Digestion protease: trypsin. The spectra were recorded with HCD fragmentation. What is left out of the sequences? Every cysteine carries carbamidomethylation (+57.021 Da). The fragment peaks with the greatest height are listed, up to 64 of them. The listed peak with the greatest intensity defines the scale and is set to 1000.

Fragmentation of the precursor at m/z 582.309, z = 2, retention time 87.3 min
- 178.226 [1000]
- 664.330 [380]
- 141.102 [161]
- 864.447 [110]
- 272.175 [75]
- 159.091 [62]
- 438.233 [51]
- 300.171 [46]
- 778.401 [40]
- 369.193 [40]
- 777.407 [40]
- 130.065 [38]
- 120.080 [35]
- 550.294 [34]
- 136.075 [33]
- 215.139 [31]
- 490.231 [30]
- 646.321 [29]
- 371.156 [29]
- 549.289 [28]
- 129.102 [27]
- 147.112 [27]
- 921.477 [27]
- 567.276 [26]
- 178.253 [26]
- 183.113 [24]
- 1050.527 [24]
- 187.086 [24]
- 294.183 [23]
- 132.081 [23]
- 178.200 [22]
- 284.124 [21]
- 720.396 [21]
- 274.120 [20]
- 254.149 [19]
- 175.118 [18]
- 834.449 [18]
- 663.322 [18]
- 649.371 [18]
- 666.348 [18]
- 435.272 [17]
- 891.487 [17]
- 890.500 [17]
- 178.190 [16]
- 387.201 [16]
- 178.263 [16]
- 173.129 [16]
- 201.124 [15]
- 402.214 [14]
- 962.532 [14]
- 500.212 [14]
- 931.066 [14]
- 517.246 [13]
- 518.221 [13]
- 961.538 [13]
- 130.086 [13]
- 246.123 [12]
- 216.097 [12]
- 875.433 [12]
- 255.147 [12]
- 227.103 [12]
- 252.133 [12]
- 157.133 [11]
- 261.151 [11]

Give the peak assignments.
F immonium: 120.080
y1-H2O: 129.102
y1-NH3: 130.086
y1: 147.112
W immonium: 159.091
a2: 272.175
PEG internal: 284.124
y2: 294.183
b2: 300.171
b3-H2O: 369.193
PEGS internal: 371.156
b3: 387.201
y4: 438.233
y9-NH3++: 517.246
PEGSF internal: 518.221
y5: 567.276
y6-H2O: 646.321
y6: 664.330
y7: 777.407
y8: 864.447
y9: 1050.527

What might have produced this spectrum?
IWSIPEGSFK
Certainty: high, 99%
Close rivals: none close